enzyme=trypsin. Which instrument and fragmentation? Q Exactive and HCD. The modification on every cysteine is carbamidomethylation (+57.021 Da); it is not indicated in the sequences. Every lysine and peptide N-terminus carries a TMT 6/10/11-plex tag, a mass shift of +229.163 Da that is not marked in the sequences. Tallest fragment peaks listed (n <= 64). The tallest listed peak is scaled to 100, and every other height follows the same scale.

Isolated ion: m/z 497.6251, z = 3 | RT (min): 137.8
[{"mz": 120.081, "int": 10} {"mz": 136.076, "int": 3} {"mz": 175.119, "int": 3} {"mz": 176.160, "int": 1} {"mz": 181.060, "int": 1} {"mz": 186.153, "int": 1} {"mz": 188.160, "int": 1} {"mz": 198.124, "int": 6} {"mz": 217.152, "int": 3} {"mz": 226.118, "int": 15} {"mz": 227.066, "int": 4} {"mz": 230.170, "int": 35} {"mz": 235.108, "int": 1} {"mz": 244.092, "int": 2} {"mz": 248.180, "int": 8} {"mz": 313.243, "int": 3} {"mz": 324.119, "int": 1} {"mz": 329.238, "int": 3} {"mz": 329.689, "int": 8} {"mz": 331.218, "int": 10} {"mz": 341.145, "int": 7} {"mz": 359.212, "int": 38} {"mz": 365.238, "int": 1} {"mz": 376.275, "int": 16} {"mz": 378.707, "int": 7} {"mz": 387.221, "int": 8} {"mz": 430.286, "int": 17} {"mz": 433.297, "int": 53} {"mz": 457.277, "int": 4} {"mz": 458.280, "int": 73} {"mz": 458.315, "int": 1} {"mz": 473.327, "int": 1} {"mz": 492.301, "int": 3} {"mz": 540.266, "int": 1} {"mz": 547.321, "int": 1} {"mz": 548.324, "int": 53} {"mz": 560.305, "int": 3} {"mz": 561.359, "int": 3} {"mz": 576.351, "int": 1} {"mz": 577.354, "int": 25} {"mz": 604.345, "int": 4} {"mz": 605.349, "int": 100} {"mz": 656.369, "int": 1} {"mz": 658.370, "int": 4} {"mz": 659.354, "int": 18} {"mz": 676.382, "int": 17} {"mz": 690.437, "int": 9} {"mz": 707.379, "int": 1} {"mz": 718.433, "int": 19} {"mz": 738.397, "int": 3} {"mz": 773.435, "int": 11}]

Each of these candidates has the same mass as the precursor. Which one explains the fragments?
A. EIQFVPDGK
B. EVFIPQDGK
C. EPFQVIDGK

B fits best. How many b and y ions match? 5 for A, 11 for B and 5 for C.

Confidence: confident, 99%
Fragment matches: 120.08 (F immonium); 198.12 (internal PQ-CO); 217.15 (y2 2+); 226.12 (internal PQ); 230.17 (cleaved tag); 244.09 (internal QD); 329.69 (y4-H2O 2+); 331.22 (a1); 341.15 (internal PQD); 359.21 (b1); 376.28 (y1); 378.71 (y5-NH3 2+); 387.22 (y5 2+); 430.29 (a2); 433.30 (y2); 457.28 (internal VFIP); 458.28 (b2); 548.32 (y3); 577.35 (a3); 605.35 (b3); 658.37 (y4-H2O); 659.35 (y4-NH3); 676.38 (y4); 690.44 (a4); 718.43 (b4); 773.44 (y5)